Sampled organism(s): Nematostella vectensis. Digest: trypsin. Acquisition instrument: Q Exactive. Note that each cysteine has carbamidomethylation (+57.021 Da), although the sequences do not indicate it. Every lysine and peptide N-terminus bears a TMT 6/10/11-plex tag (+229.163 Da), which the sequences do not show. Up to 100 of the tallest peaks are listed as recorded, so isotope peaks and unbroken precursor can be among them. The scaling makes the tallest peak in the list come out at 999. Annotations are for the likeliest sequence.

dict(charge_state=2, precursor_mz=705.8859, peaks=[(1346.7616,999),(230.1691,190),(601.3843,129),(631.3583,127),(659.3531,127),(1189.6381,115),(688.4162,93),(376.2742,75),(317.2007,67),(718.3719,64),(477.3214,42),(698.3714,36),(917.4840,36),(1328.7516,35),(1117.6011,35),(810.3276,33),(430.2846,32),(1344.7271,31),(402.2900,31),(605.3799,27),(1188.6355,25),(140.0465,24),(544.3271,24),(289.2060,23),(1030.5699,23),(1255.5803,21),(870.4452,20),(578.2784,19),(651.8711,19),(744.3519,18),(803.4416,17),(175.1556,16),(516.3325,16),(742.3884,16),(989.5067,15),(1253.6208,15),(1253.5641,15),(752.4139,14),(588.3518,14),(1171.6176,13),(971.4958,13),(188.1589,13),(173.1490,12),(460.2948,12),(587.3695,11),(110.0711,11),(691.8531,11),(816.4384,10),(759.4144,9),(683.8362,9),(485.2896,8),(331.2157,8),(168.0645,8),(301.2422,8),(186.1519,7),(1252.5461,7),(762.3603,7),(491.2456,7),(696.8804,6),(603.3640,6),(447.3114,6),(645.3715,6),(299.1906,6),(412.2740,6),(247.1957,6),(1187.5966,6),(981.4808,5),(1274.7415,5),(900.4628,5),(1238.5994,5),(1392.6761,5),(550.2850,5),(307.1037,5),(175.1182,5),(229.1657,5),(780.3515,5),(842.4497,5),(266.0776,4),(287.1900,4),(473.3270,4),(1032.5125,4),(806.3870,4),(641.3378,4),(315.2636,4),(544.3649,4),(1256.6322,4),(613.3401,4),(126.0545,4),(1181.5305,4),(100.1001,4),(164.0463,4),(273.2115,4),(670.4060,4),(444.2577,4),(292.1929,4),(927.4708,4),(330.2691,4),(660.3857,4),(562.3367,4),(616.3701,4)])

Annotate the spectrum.
230.1691 is cleaved tag, 289.2060 is a1, 317.2007 is b1, 376.2742 is y1, 402.2900 is a2, 412.2740 is b2-H2O, 430.2846 is b2, 460.2948 is y2-NH3, 477.3214 is y2, 491.2456 is y6²⁺, 516.3325 is a3, 544.3271 is b3, 587.3695 is y3-H2O, 588.3518 is y3-NH3, 605.3799 is y3, 631.3583 is a4, 641.3378 is b4-H2O, 659.3531 is b4, 688.4162 is y4-CH4SO, 696.8804 is precursor-H2O²⁺, 742.3884 is b5-CH4SO, 752.4139 is y4, 803.4416 is y5-CH4SO, 806.3870 is b5, 870.4452 is b6-CH4SO, 917.4840 is y6-CH4SO, 971.4958 is b7-CH4SO, 981.4808 is y6, 1030.5699 is y7-CH4SO

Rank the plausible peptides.
SINDM[+15.9949]QTK (99%)

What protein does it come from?
Tetraspanin (NEMVEDRAFT_v1g237037, A7S901), residues 133 to 140.

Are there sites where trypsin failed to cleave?
No.

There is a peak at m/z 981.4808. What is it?
For m/z 981.4808, the assignment is y6: the last 6 residues (NDMQTK), charge 1+.

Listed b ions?
b1, b2, b3, b4 and b5.